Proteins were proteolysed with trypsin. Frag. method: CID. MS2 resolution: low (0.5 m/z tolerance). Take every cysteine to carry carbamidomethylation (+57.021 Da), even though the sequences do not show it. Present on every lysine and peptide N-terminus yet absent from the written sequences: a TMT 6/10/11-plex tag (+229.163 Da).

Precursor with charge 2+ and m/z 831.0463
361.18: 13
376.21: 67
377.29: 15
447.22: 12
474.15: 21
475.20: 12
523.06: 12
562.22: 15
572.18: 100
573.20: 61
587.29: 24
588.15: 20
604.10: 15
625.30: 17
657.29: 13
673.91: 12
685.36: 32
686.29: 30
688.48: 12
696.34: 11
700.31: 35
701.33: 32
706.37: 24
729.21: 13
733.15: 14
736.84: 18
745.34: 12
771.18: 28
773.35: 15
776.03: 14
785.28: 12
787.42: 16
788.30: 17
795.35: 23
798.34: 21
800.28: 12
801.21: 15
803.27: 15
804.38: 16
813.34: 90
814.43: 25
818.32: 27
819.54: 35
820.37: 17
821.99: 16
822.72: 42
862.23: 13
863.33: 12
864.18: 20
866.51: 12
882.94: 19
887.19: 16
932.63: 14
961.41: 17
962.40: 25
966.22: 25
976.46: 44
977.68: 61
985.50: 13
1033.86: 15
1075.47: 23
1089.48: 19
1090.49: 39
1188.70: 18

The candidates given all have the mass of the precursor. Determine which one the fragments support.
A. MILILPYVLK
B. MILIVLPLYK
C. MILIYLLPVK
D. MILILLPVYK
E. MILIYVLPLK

It is C, MILIYLLPVK. Matching b and y ions: 8 for A, 7 for B, 13 for C, 7 for D and 10 for E.

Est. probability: 99%
What each peak is:
y3: 572.18
y1: 376.21
b6: 976.46
precursor-NH3++: 822.72
b4: 700.31
y4: 685.36
b3: 587.29
b2: 474.15
y5: 798.34
b7: 1089.48
y6: 961.41
precursor-H2O++: 821.99
y1 isotope: 377.29
b1: 361.18
y2: 475.20